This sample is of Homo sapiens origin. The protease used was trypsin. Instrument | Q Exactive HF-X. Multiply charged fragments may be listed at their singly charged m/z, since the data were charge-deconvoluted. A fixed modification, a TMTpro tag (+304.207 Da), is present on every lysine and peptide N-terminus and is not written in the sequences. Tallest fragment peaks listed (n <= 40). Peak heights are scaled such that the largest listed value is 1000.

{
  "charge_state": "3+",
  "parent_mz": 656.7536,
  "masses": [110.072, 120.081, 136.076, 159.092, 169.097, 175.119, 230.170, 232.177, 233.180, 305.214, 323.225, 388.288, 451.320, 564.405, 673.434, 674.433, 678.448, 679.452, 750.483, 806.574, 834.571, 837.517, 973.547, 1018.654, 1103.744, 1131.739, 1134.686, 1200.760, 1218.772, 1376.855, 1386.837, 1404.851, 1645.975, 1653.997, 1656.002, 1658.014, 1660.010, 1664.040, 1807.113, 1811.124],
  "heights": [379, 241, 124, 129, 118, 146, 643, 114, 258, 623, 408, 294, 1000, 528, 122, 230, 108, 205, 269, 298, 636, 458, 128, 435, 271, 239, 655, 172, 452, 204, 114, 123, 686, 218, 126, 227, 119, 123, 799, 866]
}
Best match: PKPSISWLK (99%)
Modified residues: only the fixed ones | Chemical formula: C75[13C]21H157N15[15N]6O21 | Theoretical neutral mass: 1967.2390 Da | Matched intensity: 50% | Backbone bonds with an ion: 6 of 8 | Protein match: Titin (TTN, Q8WZ42) | Position in protein: 28518-28526 | Protein's organism: Homo sapiens | Observed mass: 1967.239 Da | Order taken from the database: P1-K2, P3-S4
Peak identities: immonium W at 159.092 | whole tag at 305.214 | y1 at 451.320 | y2 at 564.405 | y3 at 750.483 | a2 at 806.574 | b2 at 834.571 | y4 at 837.517 | b4 at 1018.654 | a5 at 1103.744 | b5 at 1131.739 | y7 at 1134.686 | b6-H2O at 1200.760 | b6 at 1218.772 | a7 at 1376.855 | b7-H2O at 1386.837 | b7 at 1404.851